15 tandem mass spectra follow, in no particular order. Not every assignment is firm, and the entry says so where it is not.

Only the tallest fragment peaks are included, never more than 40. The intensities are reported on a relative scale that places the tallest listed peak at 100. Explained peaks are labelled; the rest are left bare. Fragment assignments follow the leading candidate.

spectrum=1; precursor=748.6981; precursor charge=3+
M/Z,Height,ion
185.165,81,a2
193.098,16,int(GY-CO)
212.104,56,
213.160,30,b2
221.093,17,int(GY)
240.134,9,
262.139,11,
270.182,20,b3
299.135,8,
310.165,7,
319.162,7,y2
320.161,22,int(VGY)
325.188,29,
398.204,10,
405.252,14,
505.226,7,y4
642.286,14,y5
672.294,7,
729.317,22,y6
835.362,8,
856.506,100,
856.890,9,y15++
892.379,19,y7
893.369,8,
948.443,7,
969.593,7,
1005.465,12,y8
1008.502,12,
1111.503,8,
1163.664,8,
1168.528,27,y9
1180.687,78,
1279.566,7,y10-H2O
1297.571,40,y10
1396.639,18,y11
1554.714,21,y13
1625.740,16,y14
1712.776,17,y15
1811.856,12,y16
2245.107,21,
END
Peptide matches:
1. LVGYVSAGTVEYLYSHADD(cam)K: 35%
2. LVGYVSAGTVEYLYSHAD(cam)DK: 30%
Same sequence; the site is what is uncertain.

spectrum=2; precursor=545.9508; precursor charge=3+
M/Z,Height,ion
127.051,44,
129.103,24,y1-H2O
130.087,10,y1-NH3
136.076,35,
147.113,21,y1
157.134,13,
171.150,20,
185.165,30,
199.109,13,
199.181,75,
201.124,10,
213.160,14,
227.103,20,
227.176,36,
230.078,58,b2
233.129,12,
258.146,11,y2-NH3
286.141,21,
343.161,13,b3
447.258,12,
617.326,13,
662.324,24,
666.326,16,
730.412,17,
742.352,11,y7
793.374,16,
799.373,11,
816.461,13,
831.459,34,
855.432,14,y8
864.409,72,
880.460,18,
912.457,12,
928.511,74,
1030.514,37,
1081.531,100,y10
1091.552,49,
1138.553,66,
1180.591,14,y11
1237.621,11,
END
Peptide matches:
1. GD(cam)IIVPELHDASGQK: 40%
2. (cam)-GDIIVPELHDASGQK: 15%
3. GDIIVPELHD(cam)ASGQK: 15%
Same sequence; the site is what is uncertain.

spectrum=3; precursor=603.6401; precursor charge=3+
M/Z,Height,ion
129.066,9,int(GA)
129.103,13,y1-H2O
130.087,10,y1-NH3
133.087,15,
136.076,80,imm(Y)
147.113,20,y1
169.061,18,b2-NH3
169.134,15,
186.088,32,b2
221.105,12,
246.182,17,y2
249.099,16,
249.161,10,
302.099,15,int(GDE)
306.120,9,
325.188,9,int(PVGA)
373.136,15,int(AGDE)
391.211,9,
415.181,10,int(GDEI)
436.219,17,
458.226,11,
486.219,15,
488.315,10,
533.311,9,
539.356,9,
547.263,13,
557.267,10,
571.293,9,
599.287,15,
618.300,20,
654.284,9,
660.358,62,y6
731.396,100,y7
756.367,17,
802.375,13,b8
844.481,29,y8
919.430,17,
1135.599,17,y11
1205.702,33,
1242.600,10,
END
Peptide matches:
1. GQYT(fo)PVGAYLAGDEIVK: 85%
Mods: formylation on T4 | Chemical formula: C82H125N19O27 | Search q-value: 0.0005 | Source protein: Pyruvate carboxylase (SMACR_05967, A0A8S8ZUM7) | Order not fixed by the main ion series: G1-Q2, Y3-V6, G7-A8, G12-I15

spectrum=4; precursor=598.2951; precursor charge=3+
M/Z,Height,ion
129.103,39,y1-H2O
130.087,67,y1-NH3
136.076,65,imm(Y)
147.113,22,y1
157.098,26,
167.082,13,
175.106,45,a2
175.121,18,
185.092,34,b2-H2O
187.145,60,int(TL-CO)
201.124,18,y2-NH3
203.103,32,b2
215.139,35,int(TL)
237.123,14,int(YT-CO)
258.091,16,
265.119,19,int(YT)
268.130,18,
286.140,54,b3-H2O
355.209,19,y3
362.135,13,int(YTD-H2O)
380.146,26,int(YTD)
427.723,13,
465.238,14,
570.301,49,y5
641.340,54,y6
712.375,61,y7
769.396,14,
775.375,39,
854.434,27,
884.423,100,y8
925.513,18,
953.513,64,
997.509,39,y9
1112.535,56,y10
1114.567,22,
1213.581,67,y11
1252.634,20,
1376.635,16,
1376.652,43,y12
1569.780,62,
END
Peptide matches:
1. TTTLYTDID(cam)AASQHAK: 75%

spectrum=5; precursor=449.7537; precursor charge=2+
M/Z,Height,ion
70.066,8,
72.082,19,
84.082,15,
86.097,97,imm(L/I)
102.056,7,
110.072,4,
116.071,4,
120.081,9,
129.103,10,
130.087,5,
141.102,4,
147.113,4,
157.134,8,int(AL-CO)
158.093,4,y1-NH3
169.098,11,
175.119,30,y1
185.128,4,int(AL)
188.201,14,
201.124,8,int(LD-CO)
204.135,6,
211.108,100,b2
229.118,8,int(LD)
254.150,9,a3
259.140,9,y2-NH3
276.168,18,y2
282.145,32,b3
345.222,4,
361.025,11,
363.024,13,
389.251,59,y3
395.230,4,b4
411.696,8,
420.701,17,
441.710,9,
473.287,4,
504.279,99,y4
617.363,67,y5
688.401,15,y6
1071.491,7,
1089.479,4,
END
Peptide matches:
1. LN(-nh3)ALDLTR: 75%

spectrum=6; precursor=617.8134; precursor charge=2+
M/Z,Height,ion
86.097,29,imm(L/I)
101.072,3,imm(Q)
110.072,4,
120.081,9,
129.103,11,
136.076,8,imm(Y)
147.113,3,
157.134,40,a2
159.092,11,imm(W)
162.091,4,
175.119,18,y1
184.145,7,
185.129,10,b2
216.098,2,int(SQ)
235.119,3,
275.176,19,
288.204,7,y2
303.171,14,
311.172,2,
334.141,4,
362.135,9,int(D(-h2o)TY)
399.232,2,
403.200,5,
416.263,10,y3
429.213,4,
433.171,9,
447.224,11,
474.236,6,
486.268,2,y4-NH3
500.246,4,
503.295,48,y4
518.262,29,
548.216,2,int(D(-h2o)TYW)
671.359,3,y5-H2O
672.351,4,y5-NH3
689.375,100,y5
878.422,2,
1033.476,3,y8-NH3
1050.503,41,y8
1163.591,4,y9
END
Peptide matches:
1. ALD(-h2o)TYWSQLR: 75%
2. ALDT(-h2o)YWSQLR: 15%
Same sequence; the site is what is uncertain.
Source protein: Pyruvate carboxylase (SMACR_05967, A0A8S8ZUM7)

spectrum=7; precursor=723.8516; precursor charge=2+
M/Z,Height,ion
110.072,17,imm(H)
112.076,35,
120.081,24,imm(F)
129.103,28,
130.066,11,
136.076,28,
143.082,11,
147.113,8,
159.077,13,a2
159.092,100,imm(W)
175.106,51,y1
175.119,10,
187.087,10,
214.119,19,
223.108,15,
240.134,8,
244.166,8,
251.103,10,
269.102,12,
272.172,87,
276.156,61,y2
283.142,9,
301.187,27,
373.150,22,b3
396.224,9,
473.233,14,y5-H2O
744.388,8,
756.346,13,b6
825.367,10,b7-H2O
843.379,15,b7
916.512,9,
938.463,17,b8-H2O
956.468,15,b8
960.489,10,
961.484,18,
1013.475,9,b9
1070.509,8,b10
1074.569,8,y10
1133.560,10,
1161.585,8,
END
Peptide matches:
1. GEWVFHSIGGTTK(fo): 60%
2. GEWVFHSIGGTT(fo)K: 25%
Same sequence; the site is what is uncertain.
Source protein: Biotin carboxylase (SMACR_09567, A0A8S8ZG96)

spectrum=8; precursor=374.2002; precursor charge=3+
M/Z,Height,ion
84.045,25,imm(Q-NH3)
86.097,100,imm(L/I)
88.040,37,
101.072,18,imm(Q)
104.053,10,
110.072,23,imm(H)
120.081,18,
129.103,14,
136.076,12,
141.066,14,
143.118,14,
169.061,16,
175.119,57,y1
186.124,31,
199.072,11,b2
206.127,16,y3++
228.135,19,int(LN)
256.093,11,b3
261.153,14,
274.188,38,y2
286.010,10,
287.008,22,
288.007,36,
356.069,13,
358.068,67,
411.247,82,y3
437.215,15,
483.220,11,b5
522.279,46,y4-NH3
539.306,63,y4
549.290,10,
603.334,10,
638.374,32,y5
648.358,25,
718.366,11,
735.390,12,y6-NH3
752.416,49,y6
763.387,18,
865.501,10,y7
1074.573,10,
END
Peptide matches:
1. D(-h2o)TGLNVQHVR: 75%
2. DT(-h2o)GLNVQHVR: 15%
Same sequence; the site is what is uncertain.
Source protein: Pyruvate carboxylase (SMACR_05967, A0A8S8ZUM7)

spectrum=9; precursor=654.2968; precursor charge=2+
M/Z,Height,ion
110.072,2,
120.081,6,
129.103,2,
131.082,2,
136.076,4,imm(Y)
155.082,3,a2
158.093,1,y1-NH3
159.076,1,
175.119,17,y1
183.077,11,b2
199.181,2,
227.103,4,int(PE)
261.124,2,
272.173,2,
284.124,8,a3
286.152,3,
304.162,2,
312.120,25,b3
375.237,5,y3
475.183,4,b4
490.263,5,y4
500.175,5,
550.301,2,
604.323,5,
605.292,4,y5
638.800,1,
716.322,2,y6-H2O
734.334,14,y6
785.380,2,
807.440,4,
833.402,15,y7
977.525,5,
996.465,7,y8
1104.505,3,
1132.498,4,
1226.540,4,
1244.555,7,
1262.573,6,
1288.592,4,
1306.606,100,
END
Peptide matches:
1. (fo)-GPEYVEDDSIR: 85%
Mods: formylation on the N-terminus | Chemical formula: C55H82N14O23 | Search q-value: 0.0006 | Source protein: Biotin carboxylase (SMACR_09567, A0A8S8ZG96) | Order not fixed by the main ion series: G1-P2, S9-I10

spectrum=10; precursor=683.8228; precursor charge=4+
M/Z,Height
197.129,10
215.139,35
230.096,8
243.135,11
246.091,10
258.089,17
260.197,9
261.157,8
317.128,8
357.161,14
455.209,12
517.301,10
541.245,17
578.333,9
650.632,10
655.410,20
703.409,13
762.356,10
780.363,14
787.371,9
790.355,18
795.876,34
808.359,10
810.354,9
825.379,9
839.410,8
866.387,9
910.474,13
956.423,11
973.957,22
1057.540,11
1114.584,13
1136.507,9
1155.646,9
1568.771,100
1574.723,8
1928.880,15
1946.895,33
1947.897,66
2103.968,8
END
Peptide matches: no confident match

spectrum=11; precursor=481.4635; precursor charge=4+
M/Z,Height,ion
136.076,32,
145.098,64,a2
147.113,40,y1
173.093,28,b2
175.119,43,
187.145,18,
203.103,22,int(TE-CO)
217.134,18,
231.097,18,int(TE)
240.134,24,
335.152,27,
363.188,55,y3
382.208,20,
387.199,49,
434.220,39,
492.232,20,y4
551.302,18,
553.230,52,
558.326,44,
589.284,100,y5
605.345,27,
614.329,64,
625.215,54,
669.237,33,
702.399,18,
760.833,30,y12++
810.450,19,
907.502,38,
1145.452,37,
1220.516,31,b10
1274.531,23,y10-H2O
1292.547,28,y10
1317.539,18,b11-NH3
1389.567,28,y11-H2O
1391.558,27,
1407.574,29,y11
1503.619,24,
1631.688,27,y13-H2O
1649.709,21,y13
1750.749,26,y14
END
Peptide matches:
1. TATEIDFEFKNPESEK with a calcium ion in place of two protons (+37.947 Da) (unlocalised): 90%
Source protein: Biotin carboxylase (SMACR_09567, A0A8S8ZG96)

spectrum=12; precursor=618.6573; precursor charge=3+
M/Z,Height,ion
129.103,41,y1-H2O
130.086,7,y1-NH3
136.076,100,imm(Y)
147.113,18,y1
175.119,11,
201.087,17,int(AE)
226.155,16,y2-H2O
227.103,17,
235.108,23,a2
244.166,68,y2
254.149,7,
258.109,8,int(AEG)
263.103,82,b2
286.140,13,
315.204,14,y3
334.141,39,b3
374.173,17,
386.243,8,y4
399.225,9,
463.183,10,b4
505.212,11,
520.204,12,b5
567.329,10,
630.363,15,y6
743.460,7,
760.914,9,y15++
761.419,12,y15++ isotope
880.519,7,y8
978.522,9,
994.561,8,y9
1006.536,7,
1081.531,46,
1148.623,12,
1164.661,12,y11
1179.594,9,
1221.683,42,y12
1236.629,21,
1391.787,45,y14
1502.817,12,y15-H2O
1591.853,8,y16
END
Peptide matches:
1. (fo)-AYAEGLGGLNHIMIAAPK: 90%
Mods: formylation on the N-terminus | Chemical formula: C83H132N22O24S | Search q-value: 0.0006 | Source protein: Uncharacterized protein (SMACR_06411, A0A8S8ZEP7) | Order not fixed by the main ion series: A1-Y2, G8-L9, H11-I12, M13-I14

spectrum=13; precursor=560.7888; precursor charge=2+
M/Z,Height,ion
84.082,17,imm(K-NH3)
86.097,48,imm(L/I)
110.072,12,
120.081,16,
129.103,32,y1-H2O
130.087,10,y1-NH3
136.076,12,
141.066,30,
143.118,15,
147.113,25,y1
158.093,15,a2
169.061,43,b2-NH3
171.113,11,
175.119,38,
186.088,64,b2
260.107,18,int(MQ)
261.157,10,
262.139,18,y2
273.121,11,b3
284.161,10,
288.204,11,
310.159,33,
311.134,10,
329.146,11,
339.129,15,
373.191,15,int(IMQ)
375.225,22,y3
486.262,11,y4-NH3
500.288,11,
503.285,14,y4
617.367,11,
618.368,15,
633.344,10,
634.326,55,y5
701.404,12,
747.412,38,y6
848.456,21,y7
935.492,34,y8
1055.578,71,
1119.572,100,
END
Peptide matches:
1. ANSTIMQLN(deam)K: 98%
Mods: deamidation on N9 | Chemical formula: C46H81N13O17S | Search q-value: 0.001 | Source protein: Pyruvate carboxylase (SMACR_05967, A0A8S8ZUM7) | Order not fixed by the main ion series: A1-N2

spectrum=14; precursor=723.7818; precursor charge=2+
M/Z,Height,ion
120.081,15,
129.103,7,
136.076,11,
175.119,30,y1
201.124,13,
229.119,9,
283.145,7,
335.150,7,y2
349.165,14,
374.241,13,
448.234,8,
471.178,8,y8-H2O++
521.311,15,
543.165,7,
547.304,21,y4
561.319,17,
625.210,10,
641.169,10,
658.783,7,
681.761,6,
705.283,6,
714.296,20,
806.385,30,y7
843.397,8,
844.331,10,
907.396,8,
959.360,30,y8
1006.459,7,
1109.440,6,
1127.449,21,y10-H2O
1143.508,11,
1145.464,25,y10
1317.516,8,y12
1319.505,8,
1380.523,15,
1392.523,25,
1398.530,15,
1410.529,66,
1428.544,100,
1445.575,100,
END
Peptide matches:
1. EGDSVDGSDLVC(cam)R and a potassium ion in place of a proton (+37.956 Da), position not fixed by the fragments: 90%
Source protein: Pyruvate carboxylase (SMACR_05967, A0A8S8ZUM7)

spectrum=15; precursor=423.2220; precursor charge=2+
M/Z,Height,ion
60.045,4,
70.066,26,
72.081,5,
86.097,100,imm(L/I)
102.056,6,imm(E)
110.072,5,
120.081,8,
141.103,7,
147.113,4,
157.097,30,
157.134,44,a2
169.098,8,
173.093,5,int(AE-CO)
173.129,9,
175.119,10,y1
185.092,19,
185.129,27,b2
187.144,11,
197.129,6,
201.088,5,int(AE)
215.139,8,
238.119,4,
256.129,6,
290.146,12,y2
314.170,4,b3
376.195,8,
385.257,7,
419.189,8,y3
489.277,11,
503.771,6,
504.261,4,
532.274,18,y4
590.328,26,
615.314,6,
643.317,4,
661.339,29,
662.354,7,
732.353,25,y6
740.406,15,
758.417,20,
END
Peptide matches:
1. LAELES(fo)R: 90%
Mods: formylation on S6 | Chemical formula: C35H60N10O14 | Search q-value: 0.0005 | Source protein: Biotin carboxylase (SMACR_09567, A0A8S8ZG96) | Order not fixed by the main ion series: none

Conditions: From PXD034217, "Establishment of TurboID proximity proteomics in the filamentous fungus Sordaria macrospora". The sample was obtained from Sordaria macrospora. The peptides come from proteins digested with trypsin. Spectra were acquired on Q Exactive HF. Processing: isotope clusters collapsed and converted to charge 1; other peaks left as measured.